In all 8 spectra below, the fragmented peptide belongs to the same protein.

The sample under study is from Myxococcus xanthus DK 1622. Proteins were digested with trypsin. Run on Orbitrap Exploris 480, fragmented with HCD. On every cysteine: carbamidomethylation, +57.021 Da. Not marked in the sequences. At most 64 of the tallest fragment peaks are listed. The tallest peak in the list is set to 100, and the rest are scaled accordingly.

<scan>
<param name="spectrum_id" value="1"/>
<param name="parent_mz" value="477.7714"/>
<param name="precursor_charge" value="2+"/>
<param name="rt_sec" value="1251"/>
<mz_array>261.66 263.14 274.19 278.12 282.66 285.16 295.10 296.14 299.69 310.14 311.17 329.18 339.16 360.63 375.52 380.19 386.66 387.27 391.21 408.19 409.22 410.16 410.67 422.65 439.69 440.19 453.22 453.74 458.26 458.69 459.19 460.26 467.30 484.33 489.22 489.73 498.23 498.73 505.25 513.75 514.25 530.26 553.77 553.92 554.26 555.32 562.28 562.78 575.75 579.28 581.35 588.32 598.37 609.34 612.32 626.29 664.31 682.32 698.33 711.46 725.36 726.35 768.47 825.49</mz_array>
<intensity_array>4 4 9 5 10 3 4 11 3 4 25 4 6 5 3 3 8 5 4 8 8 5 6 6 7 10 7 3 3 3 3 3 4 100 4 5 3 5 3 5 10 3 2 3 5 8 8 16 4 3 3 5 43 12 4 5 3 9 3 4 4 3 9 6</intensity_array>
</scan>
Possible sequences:
  EGGLNPLVR (confident)
Annotated peaks: 274.19 y2 | 387.27 y3 | 484.33 y4 | 598.37 y5 | 299.69 y5++ | 768.47 y7 | 825.49 y8 | 467.30 y4-NH3 | 581.35 y5-NH3 | 285.16 GLN internal

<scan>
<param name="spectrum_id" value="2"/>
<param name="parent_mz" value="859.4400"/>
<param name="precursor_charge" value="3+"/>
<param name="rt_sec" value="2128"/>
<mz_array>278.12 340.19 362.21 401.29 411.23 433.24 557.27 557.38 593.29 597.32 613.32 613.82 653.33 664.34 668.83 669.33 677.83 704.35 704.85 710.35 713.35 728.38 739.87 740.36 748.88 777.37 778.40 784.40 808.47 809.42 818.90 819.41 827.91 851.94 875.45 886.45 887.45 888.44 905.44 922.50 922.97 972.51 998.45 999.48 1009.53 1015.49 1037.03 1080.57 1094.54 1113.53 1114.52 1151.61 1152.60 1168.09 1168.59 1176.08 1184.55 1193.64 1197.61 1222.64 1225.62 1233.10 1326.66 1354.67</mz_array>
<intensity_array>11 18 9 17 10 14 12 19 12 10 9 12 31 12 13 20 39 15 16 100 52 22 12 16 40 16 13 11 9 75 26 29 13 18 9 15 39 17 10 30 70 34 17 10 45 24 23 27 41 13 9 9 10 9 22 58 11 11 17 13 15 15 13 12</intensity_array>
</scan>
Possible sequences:
  QLPFREDEPLEAAASLVGGYAQSK (confident)
Annotated peaks: 362.21 y3 | 433.24 y4 | 653.33 y6 | 710.35 y7 | 809.42 y8 | 922.50 y9 | 1009.53 y10 | 1080.57 y11 | 1151.61 y12 | 1222.64 y13 | 1168.09 y22++ | 886.45 b7 | 1015.49 b8 | 1225.62 b10 | 613.32 b10++ | 1354.67 b11 | 677.83 b11++ | 713.35 b12++ | 748.88 b13++ | 784.40 b14++ | 827.91 b15++ | 1037.03 y20-H2O++ | 998.45 b8-NH3 | 1094.54 b9-H2O | 668.83 b11-H2O++ | 669.33 b11-NH3++ | 704.35 b12-H2O++ | 704.85 b12-NH3++ | 739.87 b13-H2O++ | 740.36 b13-NH3++ | 818.90 b15-H2O++ | 819.41 b15-NH3++ | 875.45 b16-H2O++ | 278.12 GGY internal | 340.19 EPL internal | 411.23 PLEA internal | 613.82 b10++ 13C | 1168.59 y22++ 13C

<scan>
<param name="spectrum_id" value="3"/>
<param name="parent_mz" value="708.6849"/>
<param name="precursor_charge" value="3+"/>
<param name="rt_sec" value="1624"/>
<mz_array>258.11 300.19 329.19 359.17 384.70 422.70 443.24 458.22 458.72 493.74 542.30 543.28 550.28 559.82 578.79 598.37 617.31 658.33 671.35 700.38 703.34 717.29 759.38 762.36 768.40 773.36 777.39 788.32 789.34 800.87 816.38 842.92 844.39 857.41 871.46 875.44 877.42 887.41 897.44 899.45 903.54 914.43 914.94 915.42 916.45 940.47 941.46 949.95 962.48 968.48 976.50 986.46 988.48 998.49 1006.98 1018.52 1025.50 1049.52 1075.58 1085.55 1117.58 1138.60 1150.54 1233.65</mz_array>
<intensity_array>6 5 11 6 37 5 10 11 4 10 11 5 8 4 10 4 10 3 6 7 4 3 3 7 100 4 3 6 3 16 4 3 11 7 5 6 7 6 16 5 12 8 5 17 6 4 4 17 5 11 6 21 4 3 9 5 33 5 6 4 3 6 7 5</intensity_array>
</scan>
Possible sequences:
  VVCLDADAAALGAEPEVNPGR (confident)
Annotated peaks: 329.19 y3 | 443.24 y4 | 542.30 y5 | 671.35 y6 | 768.40 y7 | 384.70 y7++ | 897.44 y8 | 968.48 y9 | 1025.50 y10 | 359.17 b3 | 658.33 b6 | 844.39 b8 | 915.42 b9 | 986.46 b10 | 258.11 ADA internal

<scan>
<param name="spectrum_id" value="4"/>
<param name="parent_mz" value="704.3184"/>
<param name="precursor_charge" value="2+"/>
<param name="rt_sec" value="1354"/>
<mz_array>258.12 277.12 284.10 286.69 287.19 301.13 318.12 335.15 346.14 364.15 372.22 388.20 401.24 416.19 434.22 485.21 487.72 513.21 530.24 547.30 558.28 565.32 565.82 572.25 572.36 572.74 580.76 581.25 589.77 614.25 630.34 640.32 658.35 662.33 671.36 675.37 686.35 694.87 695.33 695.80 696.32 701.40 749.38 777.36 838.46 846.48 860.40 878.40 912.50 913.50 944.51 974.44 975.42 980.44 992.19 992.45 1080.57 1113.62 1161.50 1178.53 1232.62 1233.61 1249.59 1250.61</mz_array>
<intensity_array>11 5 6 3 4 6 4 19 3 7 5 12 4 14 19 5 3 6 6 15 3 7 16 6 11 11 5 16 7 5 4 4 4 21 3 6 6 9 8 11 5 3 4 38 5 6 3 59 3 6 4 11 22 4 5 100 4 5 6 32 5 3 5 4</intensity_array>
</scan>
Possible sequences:
  TGAWNTDDLVCR (confident)
Annotated peaks: 335.15 y2 | 434.22 y3 | 547.30 y4 | 662.33 y5 | 777.36 y6 | 878.40 y7 | 992.45 y8 | 1178.53 y9 | 589.77 y9++ | 416.19 b4 | 530.24 b5 | 974.44 b9 | 318.12 y2-NH3 | 860.40 y7-H2O | 975.42 y8-NH3 | 487.72 y8-H2O++ | 1161.50 y9-NH3 | 580.76 y9-H2O++ | 581.25 y9-NH3++ | 513.21 b5-NH3 | 614.25 b6-NH3 | 388.20 a4 | 695.80 parent-NH3++ | 258.12 AW internal | 301.13 WN internal

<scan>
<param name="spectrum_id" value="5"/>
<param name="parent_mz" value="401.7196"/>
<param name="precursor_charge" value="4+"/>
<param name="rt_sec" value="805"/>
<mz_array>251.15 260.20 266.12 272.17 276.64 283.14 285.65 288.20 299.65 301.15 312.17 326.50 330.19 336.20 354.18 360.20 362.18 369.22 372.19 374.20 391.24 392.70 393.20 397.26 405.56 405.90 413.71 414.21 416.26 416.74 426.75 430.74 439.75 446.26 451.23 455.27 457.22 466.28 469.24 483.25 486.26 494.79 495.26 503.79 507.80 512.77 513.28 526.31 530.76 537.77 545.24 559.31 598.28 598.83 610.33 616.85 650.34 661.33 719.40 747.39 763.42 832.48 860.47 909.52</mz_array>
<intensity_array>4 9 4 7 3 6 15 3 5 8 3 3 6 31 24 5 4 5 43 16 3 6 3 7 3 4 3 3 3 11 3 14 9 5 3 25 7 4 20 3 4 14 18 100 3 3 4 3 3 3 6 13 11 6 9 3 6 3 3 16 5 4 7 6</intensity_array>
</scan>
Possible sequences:
  DGKAPEPGALRDHLK (confident)
Annotated peaks: 260.20 y2 | 397.26 y3 | 391.24 y6++ | 426.75 y7++ | 909.52 y8 | 455.27 y8++ | 503.79 y9++ | 336.20 y9+++ | 616.85 y11++ | 301.15 b3 | 372.19 b4 | 469.24 b5 | 598.28 b6 | 299.65 b6++ | 495.26 y4-NH3 | 446.26 y8-H2O++ | 494.79 y9-H2O++ | 559.31 y10-H2O++ | 283.14 b3-H2O | 354.18 b4-H2O | 451.23 b5-H2O | 251.15 HL internal | 610.33 PGALRD internal

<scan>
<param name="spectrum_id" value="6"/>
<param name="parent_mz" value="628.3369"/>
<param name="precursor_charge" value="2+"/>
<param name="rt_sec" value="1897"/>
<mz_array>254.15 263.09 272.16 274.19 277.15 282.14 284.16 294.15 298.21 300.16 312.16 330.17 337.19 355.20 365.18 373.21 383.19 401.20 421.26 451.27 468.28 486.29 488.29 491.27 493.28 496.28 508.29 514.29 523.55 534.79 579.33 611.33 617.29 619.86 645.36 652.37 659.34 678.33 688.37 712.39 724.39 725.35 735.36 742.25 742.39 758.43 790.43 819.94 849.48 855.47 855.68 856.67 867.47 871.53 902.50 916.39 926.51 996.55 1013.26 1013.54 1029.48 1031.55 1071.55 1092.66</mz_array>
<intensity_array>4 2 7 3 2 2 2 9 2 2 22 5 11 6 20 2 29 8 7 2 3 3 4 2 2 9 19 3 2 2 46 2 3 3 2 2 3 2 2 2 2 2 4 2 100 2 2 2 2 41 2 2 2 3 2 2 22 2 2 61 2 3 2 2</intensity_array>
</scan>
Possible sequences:
  ELSALYASFVR (confident)
Annotated peaks: 274.19 y2 | 421.26 y3 | 508.29 y4 | 579.33 y5 | 742.39 y6 | 855.47 y7 | 926.51 y8 | 1013.54 y9 | 330.17 b3 | 401.20 b4 | 514.29 b5 | 312.16 b3-H2O | 383.19 b4-H2O | 496.28 b5-H2O | 659.34 b6-H2O | 486.29 a5 | 254.15 LSA-H2O internal | 272.16 LSA internal | 277.15 LY internal

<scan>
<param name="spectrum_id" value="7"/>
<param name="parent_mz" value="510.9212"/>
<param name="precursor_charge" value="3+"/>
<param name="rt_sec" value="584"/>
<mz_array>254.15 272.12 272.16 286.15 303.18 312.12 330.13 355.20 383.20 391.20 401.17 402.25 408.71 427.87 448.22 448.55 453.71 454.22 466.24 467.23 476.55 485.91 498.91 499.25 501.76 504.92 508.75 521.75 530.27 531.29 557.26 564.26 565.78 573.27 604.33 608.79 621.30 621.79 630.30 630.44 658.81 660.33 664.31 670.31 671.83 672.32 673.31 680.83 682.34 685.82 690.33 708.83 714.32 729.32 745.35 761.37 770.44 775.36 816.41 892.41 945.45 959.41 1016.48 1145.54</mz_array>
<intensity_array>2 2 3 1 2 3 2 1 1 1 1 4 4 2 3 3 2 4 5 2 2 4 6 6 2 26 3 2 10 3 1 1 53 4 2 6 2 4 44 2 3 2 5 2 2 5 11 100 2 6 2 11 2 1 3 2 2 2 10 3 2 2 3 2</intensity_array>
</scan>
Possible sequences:
  GLTEAQRDEEVQR (confident)
Annotated peaks: 303.18 y2 | 402.25 y3 | 531.29 y4 | 660.33 y5 | 775.36 y6 | 466.24 y7++ | 530.27 y8++ | 565.78 y9++ | 630.30 y10++ | 680.83 y11++ | 272.16 b3 | 286.15 y2-NH3 | 521.75 y8-NH3++ | 557.26 y9-NH3++ | 621.30 y10-H2O++ | 621.79 y10-NH3++ | 671.83 y11-H2O++ | 672.32 y11-NH3++ | 254.15 b3-H2O | 383.20 b4-H2O | 454.22 b5-H2O | 670.31 b12-NH3++ | 504.92 parent-H2O+++

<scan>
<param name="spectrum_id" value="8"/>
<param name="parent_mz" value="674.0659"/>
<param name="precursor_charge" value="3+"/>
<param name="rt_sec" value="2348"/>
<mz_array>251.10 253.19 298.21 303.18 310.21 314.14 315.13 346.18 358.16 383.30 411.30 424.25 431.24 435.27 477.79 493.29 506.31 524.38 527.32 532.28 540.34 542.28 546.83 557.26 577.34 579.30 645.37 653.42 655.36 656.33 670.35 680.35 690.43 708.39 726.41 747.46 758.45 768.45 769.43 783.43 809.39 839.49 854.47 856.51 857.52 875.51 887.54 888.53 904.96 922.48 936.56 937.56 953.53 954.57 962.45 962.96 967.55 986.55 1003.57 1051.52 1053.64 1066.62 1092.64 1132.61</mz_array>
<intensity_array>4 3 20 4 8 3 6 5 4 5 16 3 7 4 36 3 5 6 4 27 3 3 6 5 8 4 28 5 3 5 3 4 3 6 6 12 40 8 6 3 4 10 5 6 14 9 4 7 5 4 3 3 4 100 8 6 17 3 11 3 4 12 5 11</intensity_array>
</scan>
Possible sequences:
  LALILEDAQVPVLLTQQR (confident)
Annotated peaks: 303.18 y2 | 431.24 y3 | 532.28 y4 | 645.37 y5 | 758.45 y6 | 857.52 y7 | 954.57 y8 | 477.79 y8++ | 1053.64 y9 | 298.21 b3 | 411.30 b4 | 524.38 b5 | 653.42 b6 | 768.45 b7 | 839.49 b8 | 967.55 b9 | 1066.62 b10 | 936.56 y8-H2O | 383.30 a4 | 310.21 PVL internal | 315.13 DAQ internal | 358.16 LED internal | 424.25 QVPV internal
Apparently also in the isolation window: YSIIGAPDTVQQGLAAFIR/3 at m/z 674.03, with 251.10 b2 | 435.27 y3 | 506.31 y4 | 577.34 y5 | 690.43 y6 | 875.51 y8 | 1003.57 y9

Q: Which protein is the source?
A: Non-ribosomal peptide synthase MxaA (MXAN_4525, Q1D3T0).